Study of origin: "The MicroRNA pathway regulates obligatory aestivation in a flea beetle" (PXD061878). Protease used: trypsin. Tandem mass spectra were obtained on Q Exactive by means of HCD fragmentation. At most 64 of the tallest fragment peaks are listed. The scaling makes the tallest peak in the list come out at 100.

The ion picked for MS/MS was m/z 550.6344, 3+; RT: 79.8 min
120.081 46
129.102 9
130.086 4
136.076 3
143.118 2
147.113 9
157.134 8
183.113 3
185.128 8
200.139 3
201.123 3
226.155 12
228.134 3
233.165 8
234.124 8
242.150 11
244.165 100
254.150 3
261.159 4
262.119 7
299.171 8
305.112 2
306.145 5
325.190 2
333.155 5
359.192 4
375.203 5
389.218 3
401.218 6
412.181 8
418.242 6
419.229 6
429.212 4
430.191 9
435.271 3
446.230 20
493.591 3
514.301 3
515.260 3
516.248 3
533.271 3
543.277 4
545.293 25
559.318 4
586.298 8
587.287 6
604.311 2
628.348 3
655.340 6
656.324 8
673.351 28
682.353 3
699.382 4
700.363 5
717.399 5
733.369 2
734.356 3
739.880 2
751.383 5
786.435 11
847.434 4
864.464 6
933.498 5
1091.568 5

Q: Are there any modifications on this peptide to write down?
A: No.

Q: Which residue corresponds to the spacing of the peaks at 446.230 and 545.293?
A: Spacing 99.063 -> valine (V), residue mass 99.068.

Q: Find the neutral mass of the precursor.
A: 1648.881 Da, found by subtracting 1.00728 from the m/z and multiplying the difference by 3.

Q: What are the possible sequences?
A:
- LANFISAFLQVSDPK (prob. 99%)

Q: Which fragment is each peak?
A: 147.11 -> y1, 244.17 -> y2, 359.19 -> y3, 446.23 -> y4, 545.29 -> y5, 673.35 -> y6, 786.44 -> y7, 933.50 -> y8, 1091.57 -> y10, 185.13 -> b2, 299.17 -> b3, 559.32 -> b5, 717.40 -> b7, 864.46 -> b8, 129.10 -> y1-H2O, 130.09 -> y1-NH3, 226.16 -> y2-H2O, 655.34 -> y6-H2O, 656.32 -> y6-NH3, 429.21 -> b4-NH3, 628.35 -> b6-H2O, 699.38 -> b7-H2O, 700.36 -> b7-NH3, 847.43 -> b8-NH3, 157.13 -> a2, 183.11 -> internal-IS-H2O, 200.14 -> internal-QV-CO, 201.12 -> internal-IS, 228.13 -> internal-QV, 233.17 -> internal-FI-CO, 234.12 -> internal-NF-CO, 242.15 -> internal-LQ, 261.16 -> internal-FI, 262.12 -> internal-NF, 306.15 -> internal-SAF, 333.16 -> internal-ANF, 375.20 -> internal-NFI, 389.22 -> internal-FLQ, 419.23 -> internal-FISA, 430.19 -> internal-QVSD, 120.08 -> imm F

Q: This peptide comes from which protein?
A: GPR158/179 extracellular domain-containing protein (PSYICH_LOCUS106, A0A9P0CJJ7), residues 502 to 516; it is shared, with other genes numbering 1.

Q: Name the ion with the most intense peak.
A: For m/z 244.165, the assignment is y2: the last 2 residues (PK), charge 1+.

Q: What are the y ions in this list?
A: y1, y2, y3, y4, y5, y6, y7, y8 and y10.